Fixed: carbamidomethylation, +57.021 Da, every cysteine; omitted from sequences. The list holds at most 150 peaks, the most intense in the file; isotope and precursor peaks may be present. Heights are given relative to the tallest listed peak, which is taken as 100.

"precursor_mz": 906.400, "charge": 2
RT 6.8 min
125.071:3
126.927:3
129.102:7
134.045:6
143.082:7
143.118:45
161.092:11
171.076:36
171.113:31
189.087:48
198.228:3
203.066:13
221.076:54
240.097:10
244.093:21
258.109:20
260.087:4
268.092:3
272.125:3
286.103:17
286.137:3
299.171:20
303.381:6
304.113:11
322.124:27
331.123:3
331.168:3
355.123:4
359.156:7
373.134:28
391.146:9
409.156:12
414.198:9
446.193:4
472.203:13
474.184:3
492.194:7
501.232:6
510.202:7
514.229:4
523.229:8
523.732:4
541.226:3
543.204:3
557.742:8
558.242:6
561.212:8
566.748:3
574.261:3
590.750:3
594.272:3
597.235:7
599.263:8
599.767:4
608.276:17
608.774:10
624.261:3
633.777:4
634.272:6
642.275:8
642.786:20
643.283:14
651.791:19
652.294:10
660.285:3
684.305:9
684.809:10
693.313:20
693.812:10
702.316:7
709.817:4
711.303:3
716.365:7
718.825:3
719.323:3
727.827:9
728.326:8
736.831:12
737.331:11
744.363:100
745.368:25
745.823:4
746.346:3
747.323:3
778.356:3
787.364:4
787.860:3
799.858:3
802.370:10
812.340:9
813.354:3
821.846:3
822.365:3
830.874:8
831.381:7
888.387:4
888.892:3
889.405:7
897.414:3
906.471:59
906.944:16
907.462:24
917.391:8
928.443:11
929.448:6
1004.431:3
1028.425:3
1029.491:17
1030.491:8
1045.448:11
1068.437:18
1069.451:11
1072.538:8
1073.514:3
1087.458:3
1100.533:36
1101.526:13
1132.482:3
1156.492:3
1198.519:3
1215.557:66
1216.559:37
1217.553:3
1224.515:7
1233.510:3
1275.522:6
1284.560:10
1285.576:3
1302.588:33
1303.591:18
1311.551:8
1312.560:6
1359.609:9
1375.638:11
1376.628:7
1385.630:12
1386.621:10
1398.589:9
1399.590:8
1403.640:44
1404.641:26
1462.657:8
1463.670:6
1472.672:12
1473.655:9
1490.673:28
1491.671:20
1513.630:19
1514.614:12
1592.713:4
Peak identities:
mz,ion
134.045,y1 +D
221.076,y2 +S
322.124,y3 +T
409.156,y4 +S
510.202,y5 +T
597.235,y6 +S
1068.437,y11
1311.551,y13 +SR
1398.589,y14 +S
1513.630,y15 +D
171.113,b2 +AV
299.171,b3 +Q
414.198,b4 +D
501.232,b5 +S
744.363,b7 +SR
928.443,b9 +PS
1029.491,b10 +T
1100.533,b11 +A
1215.557,b12 +D
608.276,b12²⁺
1302.588,b13 +S
651.791,b13²⁺
1403.640,b14 +T
702.316,b14²⁺
1490.673,b15 +S
203.066,y2-H2O
304.113,y3-H2O
391.146,y4-H2O
492.194,y5-H2O
812.340,y16-H2O²⁺
1198.519,b12-NH3
642.786,b13-H2O²⁺
1385.630,b14-H2O
693.313,b14-H2O²⁺
1472.672,b15-H2O
1473.655,b15-NH3
736.831,b15-H2O²⁺
787.364,b16-H2O²⁺
830.874,b17-H2O²⁺
143.118,a2
716.365,a7
1072.538,a11
1375.638,a14
161.092,internal ST-CO
171.076,internal ST-H2O
189.087,internal ST
244.093,internal QD
286.137,internal PST
331.123,internal QDS
472.203,internal PSTAD
608.774,b12²⁺+i
643.283,b13-H2O²⁺+i
652.294,b13²⁺+i
693.812,b14-H2O²⁺+i
737.331,b15-H2O²⁺+i
745.368,b7+i
787.860,b16-H2O²⁺+i
831.381,b17-H2O²⁺+i
929.448,b9+i
1030.491,b10+i
1216.559,b12+i
1217.553,b12+2i
1303.591,b13+i
1312.560,y13+i
1386.621,b14-H2O+i
1399.590,y14+i
1404.641,b14+i
1491.671,b15+i
Ranking: {"AVQDSSRPSTADSTSTSD": "99%"}
Molecular formula: C69H114N22O35
Theoretical neutral mass: 1810.7817 Da
Share of listed intensity explained: 68%
Backbone bonds with an ion: 14 of 17
Neutral mass: 1810.785 Da
Order not fixed by the main ion series: A1-V2, S6-R7, P8-S9

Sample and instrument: For digestion, trypsin was used. Fragmentation was carried out by HCD.